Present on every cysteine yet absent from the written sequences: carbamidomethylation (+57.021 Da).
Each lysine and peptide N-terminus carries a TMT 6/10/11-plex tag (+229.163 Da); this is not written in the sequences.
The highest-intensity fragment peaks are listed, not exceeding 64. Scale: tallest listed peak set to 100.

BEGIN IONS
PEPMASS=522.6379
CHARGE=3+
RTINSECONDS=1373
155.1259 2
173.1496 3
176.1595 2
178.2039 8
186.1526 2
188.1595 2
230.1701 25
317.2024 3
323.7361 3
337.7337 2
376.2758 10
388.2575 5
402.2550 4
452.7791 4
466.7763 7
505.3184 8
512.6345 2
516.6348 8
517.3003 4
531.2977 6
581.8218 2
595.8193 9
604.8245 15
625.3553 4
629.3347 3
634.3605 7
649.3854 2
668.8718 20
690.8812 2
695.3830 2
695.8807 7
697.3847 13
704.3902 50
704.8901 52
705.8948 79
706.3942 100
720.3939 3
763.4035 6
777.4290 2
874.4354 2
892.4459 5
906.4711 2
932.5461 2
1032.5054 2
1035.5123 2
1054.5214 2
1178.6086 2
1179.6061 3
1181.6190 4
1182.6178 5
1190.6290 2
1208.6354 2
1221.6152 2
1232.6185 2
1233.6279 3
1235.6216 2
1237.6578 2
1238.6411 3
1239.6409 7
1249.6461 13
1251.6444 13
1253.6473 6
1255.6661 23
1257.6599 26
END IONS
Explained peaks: whole tag 230.1701, b1 317.2024, b2^2 337.7337, y1 376.2758, b3^2 402.2550, b4^2 466.7763, y2 505.3184, precursor-18^3 516.6348, b5^2 531.2977, b6^2 595.8193, y6^2 625.3553, y3 634.3605, y4 763.4035, y5-18 874.4354, y5 892.4459, b4 932.5461, b6 1190.6290
Likeliest peptide: SKEEEEK
ID confidence: good
PTMs: only the fixed ones
Formula: C59[13C]12H119N12[15N]3O23
Monoisotopic mass: 1564.8917 Da
Matched intensity: 18%
Bonds covered: 6 of 6
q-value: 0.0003
Order not shown by the fragments: none

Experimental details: Organism(s): Mus musculus. Proteins were subjected to digestion with trypsin. Instrument used: Orbitrap Fusion Lumos. Fragmentation used: HCD.